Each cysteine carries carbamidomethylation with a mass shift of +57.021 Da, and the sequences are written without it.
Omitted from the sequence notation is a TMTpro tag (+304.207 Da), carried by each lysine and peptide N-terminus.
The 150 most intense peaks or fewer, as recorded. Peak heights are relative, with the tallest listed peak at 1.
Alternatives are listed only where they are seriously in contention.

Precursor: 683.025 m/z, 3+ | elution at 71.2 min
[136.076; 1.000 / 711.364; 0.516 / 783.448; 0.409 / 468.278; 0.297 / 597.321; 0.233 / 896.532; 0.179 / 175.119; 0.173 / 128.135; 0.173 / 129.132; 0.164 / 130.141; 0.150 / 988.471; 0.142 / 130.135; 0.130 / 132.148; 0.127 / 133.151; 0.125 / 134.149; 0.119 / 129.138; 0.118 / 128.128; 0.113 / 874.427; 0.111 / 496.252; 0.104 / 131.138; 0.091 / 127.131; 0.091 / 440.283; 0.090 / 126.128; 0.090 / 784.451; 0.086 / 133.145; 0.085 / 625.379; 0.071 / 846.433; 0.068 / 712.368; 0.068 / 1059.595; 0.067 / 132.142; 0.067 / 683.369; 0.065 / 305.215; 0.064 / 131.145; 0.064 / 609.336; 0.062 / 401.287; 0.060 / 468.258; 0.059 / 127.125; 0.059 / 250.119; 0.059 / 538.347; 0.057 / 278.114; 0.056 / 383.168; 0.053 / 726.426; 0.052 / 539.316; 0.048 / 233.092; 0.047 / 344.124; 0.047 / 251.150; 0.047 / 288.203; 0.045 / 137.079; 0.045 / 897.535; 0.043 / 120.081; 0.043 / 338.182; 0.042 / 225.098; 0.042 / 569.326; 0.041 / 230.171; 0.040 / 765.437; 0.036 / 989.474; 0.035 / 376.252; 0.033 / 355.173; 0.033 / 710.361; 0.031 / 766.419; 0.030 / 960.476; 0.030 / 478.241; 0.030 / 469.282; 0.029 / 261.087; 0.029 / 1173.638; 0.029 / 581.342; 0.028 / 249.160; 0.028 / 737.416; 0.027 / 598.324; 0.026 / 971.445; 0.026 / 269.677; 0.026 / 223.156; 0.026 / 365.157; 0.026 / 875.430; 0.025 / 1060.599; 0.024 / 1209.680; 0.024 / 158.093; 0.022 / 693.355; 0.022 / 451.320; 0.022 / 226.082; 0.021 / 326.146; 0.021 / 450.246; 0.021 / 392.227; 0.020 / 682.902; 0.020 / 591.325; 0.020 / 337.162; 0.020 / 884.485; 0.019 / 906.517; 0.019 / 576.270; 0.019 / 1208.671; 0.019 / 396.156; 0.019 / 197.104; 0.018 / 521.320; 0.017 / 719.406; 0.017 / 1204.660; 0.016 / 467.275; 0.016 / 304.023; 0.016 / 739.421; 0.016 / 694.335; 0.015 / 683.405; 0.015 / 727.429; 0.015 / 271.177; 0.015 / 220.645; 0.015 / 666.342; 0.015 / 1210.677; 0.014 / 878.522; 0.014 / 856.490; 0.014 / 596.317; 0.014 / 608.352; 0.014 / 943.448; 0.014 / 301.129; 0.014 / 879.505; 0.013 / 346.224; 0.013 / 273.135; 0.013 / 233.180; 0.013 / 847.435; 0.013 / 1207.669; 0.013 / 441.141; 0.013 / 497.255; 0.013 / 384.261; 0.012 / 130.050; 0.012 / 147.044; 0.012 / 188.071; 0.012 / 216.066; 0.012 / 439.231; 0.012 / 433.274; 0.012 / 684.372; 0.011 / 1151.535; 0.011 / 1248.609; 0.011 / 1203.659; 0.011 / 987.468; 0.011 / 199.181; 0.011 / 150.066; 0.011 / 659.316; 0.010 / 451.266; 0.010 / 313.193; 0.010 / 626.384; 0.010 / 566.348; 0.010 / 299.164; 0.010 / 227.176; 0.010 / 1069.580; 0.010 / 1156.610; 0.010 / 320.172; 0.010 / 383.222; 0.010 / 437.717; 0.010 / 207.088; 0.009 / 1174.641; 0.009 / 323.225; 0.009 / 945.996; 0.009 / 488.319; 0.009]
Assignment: YENYNYLGTSHLLR (confidence 0.99)
Mods: only the fixed ones | Formula: C87[13C]7H140N22[15N]2O27 | Source protein: Cytochrome b-c1 complex subunit 2, mitochondrial (Uqcrc2, P32551) | Precursor neutral mass: 2046.053 Da | Order taken from the database: none
What each peak is: 136.08: imm(Y) | 711.36: b3 | 783.45: y7 | 468.28: b1 | 597.32: b2 | 896.53: y8 | 175.12: y1 | 128.14: tag reporter | 129.13: tag reporter | 130.14: tag reporter | 988.47: b5 | 130.14: tag reporter | 132.15: tag reporter | 133.15: tag reporter | 134.15: tag reporter | 129.14: tag reporter | 128.13: tag reporter | 874.43: b4 | 131.14: tag reporter | 127.13: tag reporter | 440.28: a1 | 126.13: tag reporter | 784.45: y7 M+1 | 133.15: tag reporter | 625.38: y5 | 846.43: a4 | 712.37: b3 M+1 | 1059.60: y9 | 132.14: tag reporter | 305.22: whole tag | 131.15: tag reporter | 401.29: y3 | 127.13: tag reporter | 250.12: NY-CO internal | 538.35: y4 | 278.11: NY internal | 383.17: GTSH internal | 726.43: y6 | 251.15: HL internal | 288.20: y2 | 137.08: imm(Y) M+1 | 897.54: y8 M+1 | 338.18: SHL internal | 225.10: SH internal | 569.33: a2 | 765.44: y7-H2O | 989.47: b5 M+1 | 766.42: y7-NH3 | 960.48: a5 | 469.28: b1 M+1 | 1173.64: y10 | 598.32: b2 M+1 | 971.45: b5-NH3 | 269.68: y4++ | 223.16: HL-CO internal | 875.43: b4 M+1 | 1060.60: y9 M+1 | 158.09: y1-NH3 | 693.36: b3-H2O | 326.15: TSH internal | 392.23: y7++ | 197.10: SH-CO internal | 521.32: y4-NH3 | 694.34: b3-NH3 | 727.43: y6 M+1 | 271.18: y2-NH3 | 878.52: y8-H2O | 608.35: y5-NH3 | 879.51: y8-NH3 | 847.44: a4 M+1 | 384.26: y3-NH3 | 439.23: TSHL internal | 1151.54: b6 | 199.18: LL-CO internal | 451.27: SHLL internal | 313.19: y5++ | 626.38: y5 M+1 | 227.18: LL internal | 1156.61: y10-NH3 | 320.17: SHL-H2O internal | 383.22: y7-H2O++ | 207.09: SH-H2O internal | 1174.64: y10 M+1

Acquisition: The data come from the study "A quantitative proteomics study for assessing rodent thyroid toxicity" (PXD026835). This one is from Rattus norvegicus. Conditions of this sample: strain: Wistar (RjHan:WI), male; material: liver; fraction: 1. Digested with trypsin. Run on Q Exactive HF, fragmented with HCD.